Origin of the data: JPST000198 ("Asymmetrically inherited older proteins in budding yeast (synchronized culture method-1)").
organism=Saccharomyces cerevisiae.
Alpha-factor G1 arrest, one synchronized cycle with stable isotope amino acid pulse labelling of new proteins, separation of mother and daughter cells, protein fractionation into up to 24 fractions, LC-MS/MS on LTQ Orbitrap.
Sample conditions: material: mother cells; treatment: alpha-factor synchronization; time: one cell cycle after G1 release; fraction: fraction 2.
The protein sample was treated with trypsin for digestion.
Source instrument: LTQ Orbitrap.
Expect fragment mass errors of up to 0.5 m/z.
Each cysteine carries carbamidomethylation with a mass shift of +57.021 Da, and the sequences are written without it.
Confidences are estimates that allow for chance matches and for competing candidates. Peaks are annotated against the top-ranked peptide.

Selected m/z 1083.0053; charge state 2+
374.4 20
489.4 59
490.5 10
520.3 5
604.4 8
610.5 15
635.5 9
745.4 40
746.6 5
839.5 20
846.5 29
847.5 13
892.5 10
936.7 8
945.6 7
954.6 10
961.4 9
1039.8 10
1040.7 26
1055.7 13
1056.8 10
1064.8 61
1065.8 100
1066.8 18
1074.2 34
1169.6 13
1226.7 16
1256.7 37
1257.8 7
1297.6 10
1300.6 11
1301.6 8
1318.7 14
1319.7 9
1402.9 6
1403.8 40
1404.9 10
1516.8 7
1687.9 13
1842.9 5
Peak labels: 610.5 = y5 | 745.4 = b7-NH3 | 839.5 = y7 | 892.5 = b8-NH3 | 945.6 = y17++ | 954.6 = y8 | 1055.7 = y9 | 1056.8 = y9 13C | 1074.2 = prec-H2O++ | 1169.6 = y10 | 1256.7 = y11 | 1257.8 = y11 13C | 1403.8 = y12 | 1404.9 = y12 13C | 1516.8 = y13 | 1687.9 = y15
Rank 1: QFSDGNIFSNTDTQGQLMR[+6.0201]
Chance of being right: 0.99
Calculated monoisotopic mass: 2163.9951 Da
Precursor error: +0.5 ppm
Explained intensity: 38%
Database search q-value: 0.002
Organism: Saccharomyces cerevisiae